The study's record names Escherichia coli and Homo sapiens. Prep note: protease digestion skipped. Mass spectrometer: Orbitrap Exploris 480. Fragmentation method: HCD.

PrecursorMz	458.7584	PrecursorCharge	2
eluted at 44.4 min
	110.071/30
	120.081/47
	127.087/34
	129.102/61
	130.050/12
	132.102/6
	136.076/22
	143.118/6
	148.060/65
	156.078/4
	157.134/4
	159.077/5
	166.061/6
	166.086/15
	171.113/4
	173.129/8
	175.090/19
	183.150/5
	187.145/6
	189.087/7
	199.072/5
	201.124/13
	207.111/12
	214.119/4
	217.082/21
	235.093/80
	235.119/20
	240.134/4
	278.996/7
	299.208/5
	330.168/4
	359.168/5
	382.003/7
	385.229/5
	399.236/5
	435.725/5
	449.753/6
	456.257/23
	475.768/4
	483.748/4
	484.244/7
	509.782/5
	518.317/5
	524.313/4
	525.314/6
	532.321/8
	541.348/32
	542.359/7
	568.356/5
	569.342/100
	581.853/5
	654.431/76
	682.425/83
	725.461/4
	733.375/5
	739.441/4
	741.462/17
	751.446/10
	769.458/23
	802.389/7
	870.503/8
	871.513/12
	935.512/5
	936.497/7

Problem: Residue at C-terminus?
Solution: E (glutamate).

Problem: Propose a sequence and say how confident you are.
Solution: REIGLLSE
Estimated confidence: high

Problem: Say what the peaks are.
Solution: 148.060 -> y1; 235.093 -> y2; 399.236 -> b3; 456.257 -> b4; 569.342 -> b5; 682.425 -> b6; 769.458 -> b7; 385.229 -> b7++; 130.050 -> y1-H2O; 217.082 -> y2-H2O; 330.168 -> y3-H2O; 751.446 -> b7-H2O; 541.348 -> a5; 654.431 -> a6; 741.462 -> a7; 449.753 -> p-H2O++; 143.118 -> internal-IG-CO; 171.113 -> internal-IG; 173.129 -> internal-LS-CO; 201.124 -> internal-LS

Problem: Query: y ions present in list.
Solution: y1 and y2.